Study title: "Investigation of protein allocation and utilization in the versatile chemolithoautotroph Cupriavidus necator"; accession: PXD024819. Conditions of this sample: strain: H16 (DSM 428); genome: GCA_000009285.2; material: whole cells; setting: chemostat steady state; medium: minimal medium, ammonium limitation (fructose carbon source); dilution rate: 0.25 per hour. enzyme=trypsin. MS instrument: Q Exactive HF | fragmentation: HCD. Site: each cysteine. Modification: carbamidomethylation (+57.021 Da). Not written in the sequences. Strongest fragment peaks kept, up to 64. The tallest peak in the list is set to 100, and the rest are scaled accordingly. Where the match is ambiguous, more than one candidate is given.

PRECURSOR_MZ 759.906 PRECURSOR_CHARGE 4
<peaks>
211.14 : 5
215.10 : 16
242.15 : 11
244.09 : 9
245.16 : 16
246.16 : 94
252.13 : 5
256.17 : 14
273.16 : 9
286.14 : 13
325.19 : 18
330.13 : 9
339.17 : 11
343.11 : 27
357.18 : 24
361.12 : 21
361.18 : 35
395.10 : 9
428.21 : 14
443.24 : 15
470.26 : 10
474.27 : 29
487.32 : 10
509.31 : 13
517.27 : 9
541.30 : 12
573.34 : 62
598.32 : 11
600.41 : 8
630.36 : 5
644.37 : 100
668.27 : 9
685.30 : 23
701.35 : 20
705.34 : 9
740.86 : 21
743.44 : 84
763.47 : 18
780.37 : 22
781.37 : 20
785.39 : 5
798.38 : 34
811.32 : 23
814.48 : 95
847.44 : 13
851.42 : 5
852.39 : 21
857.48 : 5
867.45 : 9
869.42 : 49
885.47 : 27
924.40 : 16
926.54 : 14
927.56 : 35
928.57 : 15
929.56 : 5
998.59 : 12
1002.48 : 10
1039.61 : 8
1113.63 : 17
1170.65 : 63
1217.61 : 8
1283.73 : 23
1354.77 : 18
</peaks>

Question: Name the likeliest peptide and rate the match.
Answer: EACPLNLAPTASTTAALALGDALAVAVLDAR (confidence 0.99)

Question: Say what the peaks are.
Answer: 246.16 = y2, 361.18 = y3, 474.27 = y4, 573.34 = y5, 644.37 = y6, 743.44 = y7, 814.48 = y8, 927.56 = y9, 1113.63 = y11, 1170.65 = y12, 1283.73 = y13, 1354.77 = y14, 361.12 = b3, 685.30 = b6, 798.38 = b7, 869.42 = b8, 343.11 = b3-H2O, 668.27 = b6-NH3, 780.37 = b7-H2O, 852.39 = b8-NH3, 211.14 = internal PL, 242.15 = internal ALG, 244.09 = internal GDA, 256.17 = internal AAL, 286.14 = internal LGD, 325.19 = internal PLN, 357.18 = internal PTAS, 509.31 = internal PLNLA